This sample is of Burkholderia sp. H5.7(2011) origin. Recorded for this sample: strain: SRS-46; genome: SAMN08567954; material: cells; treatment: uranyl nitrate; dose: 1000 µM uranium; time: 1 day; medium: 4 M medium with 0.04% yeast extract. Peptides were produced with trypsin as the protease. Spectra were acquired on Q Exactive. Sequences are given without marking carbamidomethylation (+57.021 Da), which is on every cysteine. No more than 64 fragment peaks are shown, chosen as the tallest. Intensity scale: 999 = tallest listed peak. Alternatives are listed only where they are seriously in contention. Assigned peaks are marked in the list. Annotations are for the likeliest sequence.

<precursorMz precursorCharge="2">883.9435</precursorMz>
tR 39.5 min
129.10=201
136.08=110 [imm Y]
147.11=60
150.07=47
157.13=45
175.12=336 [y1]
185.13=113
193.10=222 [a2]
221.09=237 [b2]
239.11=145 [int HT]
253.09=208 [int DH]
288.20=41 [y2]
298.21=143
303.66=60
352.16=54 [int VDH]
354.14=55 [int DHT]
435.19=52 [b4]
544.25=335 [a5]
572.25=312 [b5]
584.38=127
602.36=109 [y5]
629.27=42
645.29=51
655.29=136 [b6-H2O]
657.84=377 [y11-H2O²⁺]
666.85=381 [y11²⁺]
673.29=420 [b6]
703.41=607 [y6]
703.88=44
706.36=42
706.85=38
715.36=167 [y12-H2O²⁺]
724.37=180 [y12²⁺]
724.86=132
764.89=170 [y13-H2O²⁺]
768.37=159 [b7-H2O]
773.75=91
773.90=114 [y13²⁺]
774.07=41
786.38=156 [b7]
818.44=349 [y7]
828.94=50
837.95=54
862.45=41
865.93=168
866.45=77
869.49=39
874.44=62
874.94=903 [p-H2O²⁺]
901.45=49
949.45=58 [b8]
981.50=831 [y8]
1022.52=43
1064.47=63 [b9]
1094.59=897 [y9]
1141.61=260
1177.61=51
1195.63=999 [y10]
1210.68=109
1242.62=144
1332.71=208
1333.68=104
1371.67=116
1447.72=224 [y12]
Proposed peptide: GYVDHTLYDTNSILR
How sure: confident
Modifications: none
Chemical formula: C78H119N21O26
Theoretical neutral mass: 1765.8635 Da
Mass error: +5.1 ppm
Explained intensity: 77%
Backbone bonds with an ion: 11 of 14
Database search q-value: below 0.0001
Precursor neutral mass: 1765.872 Da
Order taken from the database: G1-Y2, N11-I13